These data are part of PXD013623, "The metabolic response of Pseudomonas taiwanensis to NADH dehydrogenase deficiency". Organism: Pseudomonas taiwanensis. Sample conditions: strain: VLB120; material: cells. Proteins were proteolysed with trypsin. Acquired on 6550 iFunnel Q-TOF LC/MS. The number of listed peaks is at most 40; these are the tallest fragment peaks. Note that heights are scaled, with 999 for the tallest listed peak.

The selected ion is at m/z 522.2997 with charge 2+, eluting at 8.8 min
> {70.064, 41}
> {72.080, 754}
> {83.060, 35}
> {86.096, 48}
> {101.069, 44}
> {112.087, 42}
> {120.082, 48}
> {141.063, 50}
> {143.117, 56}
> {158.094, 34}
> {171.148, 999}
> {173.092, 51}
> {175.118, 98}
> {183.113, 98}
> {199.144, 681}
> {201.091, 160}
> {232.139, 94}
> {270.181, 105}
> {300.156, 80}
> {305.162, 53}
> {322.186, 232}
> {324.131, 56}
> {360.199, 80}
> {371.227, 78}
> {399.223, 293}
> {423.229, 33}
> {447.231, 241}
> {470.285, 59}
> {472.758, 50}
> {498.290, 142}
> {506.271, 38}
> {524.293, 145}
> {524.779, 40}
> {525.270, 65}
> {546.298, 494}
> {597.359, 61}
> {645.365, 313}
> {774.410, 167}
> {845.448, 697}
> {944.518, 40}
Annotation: [(175.12, "y(1) +R"), (232.14, "y(2) +G"), (360.20, "y(3) +Q"), (447.23, "y(4) +S"), (546.30, "y(5) +V"), (645.37, "y(6) +V"), (774.41, "y(7) +E"), (845.45, "y(8) +A"), (423.23, "y(8)(2+)"), (944.52, "y(9) +V"), (472.76, "y(9)(2+)"), (199.14, "b(2) +VV"), (270.18, "b(3) +A"), (399.22, "b(4) +E"), (498.29, "b(5) +V"), (597.36, "b(6) +V"), (158.09, "y(1)-17"), (171.15, "a(2)"), (371.23, "a(4)"), (300.16, "int(VAE)"), (72.08, "Imm-V"), (101.07, "Imm-Q"), (112.09, "Imm-R-17")]
Possible sequences:
  VVAEVVSQGR: 90%
Precursor mass error: +7.4 ppm
Backbone bonds with an ion: 9 of 9
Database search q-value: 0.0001
From protein: Large ribosomal subunit protein bL21 (rplU, A0ABR6V887)
Species: Pseudomonas taiwanensis
Precursor neutral mass: 1042.585 Da
Residues the ladder does not order: none